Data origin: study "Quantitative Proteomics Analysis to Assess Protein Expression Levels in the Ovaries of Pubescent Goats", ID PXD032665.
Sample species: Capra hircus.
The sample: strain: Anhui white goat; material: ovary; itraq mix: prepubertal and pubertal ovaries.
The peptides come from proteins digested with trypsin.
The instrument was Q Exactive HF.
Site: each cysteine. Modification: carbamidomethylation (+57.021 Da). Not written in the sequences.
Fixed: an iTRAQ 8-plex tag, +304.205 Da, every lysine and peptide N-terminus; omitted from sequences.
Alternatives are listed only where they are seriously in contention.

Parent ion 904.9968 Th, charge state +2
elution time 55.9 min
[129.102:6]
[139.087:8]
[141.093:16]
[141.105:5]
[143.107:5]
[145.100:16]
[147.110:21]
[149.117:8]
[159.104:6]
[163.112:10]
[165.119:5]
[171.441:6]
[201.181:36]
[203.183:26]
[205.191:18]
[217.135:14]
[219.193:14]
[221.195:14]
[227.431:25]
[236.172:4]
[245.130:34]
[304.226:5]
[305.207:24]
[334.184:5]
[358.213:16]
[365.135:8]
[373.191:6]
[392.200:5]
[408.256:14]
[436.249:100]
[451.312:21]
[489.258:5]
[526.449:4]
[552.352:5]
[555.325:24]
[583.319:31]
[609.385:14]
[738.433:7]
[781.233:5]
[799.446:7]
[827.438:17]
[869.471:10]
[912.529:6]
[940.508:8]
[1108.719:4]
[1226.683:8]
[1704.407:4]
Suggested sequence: MFPFIMEGTK
Match confidence: near certain, 99%
Theoretical neutral mass: 1807.9826 Da | Precursor error: -2.0 ppm | Matched intensity: 41% | Bond coverage: 7 of 9 | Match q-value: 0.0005 | Protein match: Cytoskeleton-associated protein 5 (CKAP5, A0A8C2S3Q1) | Location: 1367-1376 | Species: Capra hircus | Order taken from the database: P3-F4, G8-T9
Peak labels: 358.213 internal-PFI | 392.200 internal-FIM | 408.256 a1+ | 436.249 b1+ | 451.312 y1+ | 555.325 a2+ | 583.319 b2+ | 609.385 y3+ | 738.433 y4+ | 799.446 a4+ | 827.438 b4+ | 869.471 y5+ | 1226.683 y8+